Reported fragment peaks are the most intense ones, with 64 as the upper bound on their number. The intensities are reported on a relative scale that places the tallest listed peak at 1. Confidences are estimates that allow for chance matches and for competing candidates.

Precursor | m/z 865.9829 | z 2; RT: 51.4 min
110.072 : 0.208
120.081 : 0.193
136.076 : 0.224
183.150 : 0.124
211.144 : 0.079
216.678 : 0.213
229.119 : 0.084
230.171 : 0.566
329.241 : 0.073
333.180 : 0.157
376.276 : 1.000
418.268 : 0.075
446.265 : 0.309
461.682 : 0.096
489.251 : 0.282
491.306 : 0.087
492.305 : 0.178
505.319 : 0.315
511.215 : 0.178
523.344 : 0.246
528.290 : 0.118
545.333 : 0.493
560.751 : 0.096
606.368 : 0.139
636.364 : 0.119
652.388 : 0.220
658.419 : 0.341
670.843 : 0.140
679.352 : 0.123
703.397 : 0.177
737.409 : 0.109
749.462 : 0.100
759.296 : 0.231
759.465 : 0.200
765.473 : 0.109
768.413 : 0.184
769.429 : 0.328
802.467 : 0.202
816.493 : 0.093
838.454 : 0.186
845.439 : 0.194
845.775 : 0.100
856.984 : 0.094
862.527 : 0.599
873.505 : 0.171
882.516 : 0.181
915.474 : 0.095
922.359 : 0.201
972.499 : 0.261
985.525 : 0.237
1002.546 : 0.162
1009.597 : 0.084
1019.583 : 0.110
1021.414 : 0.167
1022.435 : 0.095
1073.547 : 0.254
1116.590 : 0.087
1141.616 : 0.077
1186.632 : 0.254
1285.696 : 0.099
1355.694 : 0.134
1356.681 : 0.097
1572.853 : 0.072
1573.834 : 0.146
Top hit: [TMT6plex]-CLVLTGFGGYDK[TMT6plex]
Confidence in the match: 99%
Modified residues: a TMT 6/10/11-plex tag on the N-terminus and a TMT 6/10/11-plex tag on K12; Formula: C74[13C]8H129N15[15N]2O21S; Calculated mass: 1729.9479 Da; Backbone bonds with an ion: 9 of 11; Source protein: Synaptic vesicle membrane protein VAT-1 homolog (Vat1, Q3MIE4); Protein positions: 61-72; Neutral mass: 1729.951 Da; Order taken from the database: G8-Y10
Fragment ions:
120.081,Imm-F
136.076,Imm-Y
230.171,whole tag
333.180,b1
376.276,y1
418.268,a2
446.265,b2
491.306,y2
545.333,b3
636.364,y3-18
658.419,b4
759.465,b5
768.413,y5
816.493,b6
856.984,prec-18(2+)
915.474,y6
972.499,y7
1073.547,y8
1186.632,y9
1285.696,y10
1355.694,b11

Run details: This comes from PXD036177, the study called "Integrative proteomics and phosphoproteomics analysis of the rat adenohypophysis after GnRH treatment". The sample was obtained from Rattus norvegicus. The protease here was trypsin. For these measurements the instrument was Q Exactive HF and fragmentation was done by HCD.